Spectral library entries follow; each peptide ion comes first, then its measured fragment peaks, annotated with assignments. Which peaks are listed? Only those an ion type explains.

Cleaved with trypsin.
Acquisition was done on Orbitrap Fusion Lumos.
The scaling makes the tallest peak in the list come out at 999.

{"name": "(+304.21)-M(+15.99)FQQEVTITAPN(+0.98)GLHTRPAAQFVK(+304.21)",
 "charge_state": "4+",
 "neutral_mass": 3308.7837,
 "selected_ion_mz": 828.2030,
 "mz_values": [215.139,240.096,258.108,276.133,298.176,316.186,451.321,452.251,550.390,571.325,599.319,614.348,661.399,663.378,697.457,727.378,729.929,814.980,855.433,872.494,912.013,921.020,956.539,984.477,1007.062,1019.548,1063.607,1064.637,1083.547,1114.123,1163.662,1166.582,1184.582],
 "intensity_values": [32,36,93,40,97,38,192,178,55,37,120,180,62,48,49,381,103,465,160,173,101,999,165,273,355,56,99,69,172,132,57,99,84],
 "ann": ["internal-TI","internal-QE-18","internal-QE","internal-FQ","internal-TIT-18","internal-TIT","y1","b1","y2","a2","b2","y14^3+","y9^2+","b3-64","y3","b3","y10^2+","y12^2+","b4","y13^2+","y14-18^2+","y14^2+","y15^2+","b5","y16^2+","b6-64","y17^2+","y7","b6","y18^2+","y19^2+","b7-18","b7"]}
Conf.: very strong, 99%

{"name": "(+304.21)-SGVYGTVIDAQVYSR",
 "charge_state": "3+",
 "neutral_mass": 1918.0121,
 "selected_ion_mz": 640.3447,
 "mz_values": [136.075,200.102,201.123,229.118,245.124,262.150,305.213,315.129,392.245,408.187,414.195,425.213,449.267,520.339,524.281,548.335,635.318,652.340,683.405,711.397,723.377,768.419,838.402,851.453,869.465,950.523,951.487,968.533,1050.555],
 "intensity_values": [388,43,32,66,60,50,48,107,64,64,67,212,182,176,144,999,49,153,40,284,528,331,638,390,309,35,525,90,78],
 "ann": ["Imm-Y","internal-AQ","internal-TV","internal-ID","y2-17","y2","tag ion","internal-DAQ","b1","y3-17","internal-DAQV","y3","b2","a3","y4","b3","y5-17","y5","a4","b4","y6","b5","y7","b6-18","b6","b7-18","y8","b7","y9"]}
Conf.: very strong, 99%

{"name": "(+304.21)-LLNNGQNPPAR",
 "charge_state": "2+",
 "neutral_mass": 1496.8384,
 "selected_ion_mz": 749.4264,
 "mz_values": [305.213,390.302,418.296,423.235,440.260,531.379,537.272,645.422,740.905,759.462,816.483,853.421,944.541,967.464,1058.578,1080.557],
 "intensity_values": [502,276,520,971,999,268,197,163,526,183,205,259,345,382,578,756],
 "ann": ["tag ion","a1","b1","y4-17","y4","b2","y5-17","b3","parent-17^2+","b4","b5","y8","b6","y9","b7","y10"]}
Conf.: very strong, 99%

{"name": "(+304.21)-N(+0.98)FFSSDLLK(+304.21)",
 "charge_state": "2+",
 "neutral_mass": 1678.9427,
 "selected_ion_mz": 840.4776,
 "mz_values": [305.214,420.240,451.319,564.404,567.310,677.488,714.382,801.403,831.477,879.546,1003.470,1113.639,1116.555,1229.637,1260.717],
 "intensity_values": [217,999,548,161,90,262,151,83,83,91,321,103,114,166,457],
 "ann": ["tag ion","b1","y1","y2","b2","y3","b3","b4","parent-18^2+","y5","b6","y7","b7","b8","y8"]}
Conf.: very strong, 99%

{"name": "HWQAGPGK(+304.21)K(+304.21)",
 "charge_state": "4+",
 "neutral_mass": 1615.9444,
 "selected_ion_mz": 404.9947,
 "mz_values": [110.071,226.606,262.125,296.151,305.215,324.146,346.570,434.194,442.317,451.321,452.205,470.826,519.353,523.242,547.862,580.264],
 "intensity_values": [255,79,59,156,999,404,114,529,204,438,397,805,462,107,111,276],
 "ann": ["Imm-H","b3^2+","b4^2+","a2","tag ion","b2","y4^3+","b3-18","y2^2+","y1","b3","y3^2+","y4^2+","b4","y5^2+","b5"]}
Conf.: very strong, 99%

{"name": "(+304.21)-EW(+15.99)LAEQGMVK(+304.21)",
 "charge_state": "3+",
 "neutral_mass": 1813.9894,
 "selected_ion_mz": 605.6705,
 "mz_values": [305.214,434.256,451.319,550.388,636.332,681.420,738.452,749.413,820.449,849.488,949.495,1134.582],
 "intensity_values": [103,190,999,310,343,166,126,340,235,51,144,42],
 "ann": ["tag ion","b1","y1","y2","b2","y3","y4","b3","b4","y5-17","b5","b7"]}
Conf.: strong, 90%